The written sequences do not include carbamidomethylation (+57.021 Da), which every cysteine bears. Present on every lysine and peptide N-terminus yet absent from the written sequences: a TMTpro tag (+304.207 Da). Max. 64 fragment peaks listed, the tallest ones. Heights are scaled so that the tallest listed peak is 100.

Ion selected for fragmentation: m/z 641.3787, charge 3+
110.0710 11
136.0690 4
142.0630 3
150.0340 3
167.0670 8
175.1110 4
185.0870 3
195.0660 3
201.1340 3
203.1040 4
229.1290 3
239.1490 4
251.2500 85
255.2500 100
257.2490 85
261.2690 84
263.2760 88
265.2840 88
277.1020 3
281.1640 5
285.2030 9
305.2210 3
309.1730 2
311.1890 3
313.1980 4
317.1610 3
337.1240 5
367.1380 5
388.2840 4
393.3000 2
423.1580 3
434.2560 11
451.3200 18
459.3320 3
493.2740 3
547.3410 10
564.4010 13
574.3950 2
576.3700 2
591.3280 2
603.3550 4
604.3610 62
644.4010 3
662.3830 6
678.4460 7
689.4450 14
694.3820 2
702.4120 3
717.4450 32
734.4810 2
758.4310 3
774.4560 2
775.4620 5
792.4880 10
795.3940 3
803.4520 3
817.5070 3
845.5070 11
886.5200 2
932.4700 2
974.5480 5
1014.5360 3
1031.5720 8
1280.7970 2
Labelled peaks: 604.3610 (b3), 717.4450 (b4), 451.3200 (y1), 564.4010 (y2), 434.2560 (b1), 845.5070 (b5), 792.4880 (y4), 547.3410 (b2), 1031.5720 (b7), 678.4460 (y3), 775.4620 (y4-NH3), 974.5480 (b6), 817.5070 (a5), 1014.5360 (b7-NH3), 576.3700 (a3)
Interpretation: ELGLQEGVNNLK
How sure: 0.99
PTMs: only the fixed ones
Bond coverage: 11 of 11
Measured neutral mass: 1921.114 Da
Residues the ladder does not order: none

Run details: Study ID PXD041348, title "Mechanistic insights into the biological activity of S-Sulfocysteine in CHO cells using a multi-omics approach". Origin (species): Cricetulus griseus. Experimental condition: run type: fraction series; strain: CHO-K1 GS; material: cells; extract: tryptic peptides, high pH reversed-phase fraction; fraction: fraction 3. Protease for the digest: trypsin. Spectra were acquired on timsTOF Pro.